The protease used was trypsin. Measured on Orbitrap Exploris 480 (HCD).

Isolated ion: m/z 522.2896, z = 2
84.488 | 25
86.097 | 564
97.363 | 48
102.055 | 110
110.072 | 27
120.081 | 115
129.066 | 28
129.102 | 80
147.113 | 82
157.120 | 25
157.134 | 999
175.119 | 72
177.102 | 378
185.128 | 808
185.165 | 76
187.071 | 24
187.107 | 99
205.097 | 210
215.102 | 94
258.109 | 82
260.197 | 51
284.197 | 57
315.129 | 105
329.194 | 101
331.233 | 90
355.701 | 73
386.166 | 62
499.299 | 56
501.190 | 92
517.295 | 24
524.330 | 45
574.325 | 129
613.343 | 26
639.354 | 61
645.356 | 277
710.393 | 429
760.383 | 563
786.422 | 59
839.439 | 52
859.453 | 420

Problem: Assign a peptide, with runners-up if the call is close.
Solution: {"ALVDAGADAIK": "confident"}

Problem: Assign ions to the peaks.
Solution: 86.097: imm L/I; 129.102: y1-H2O; 147.113: y1; 157.134: a2; 185.128: b2; 187.071: DA internal; 187.107: VD-CO internal; 215.102: VD internal; 260.197: y2; 284.197: b3; 315.129: DAGA internal; 331.233: y3; 517.295: y5; 574.325: y6; 645.356: y7; 760.383: y8; 859.453: y9
Further peaks fit a co-eluting peptide: AGEFDLVHR [z=2] - 129.066: b2; 175.119: y1; 258.109: b3; 524.330: y4; 639.354: y5; 786.422: y6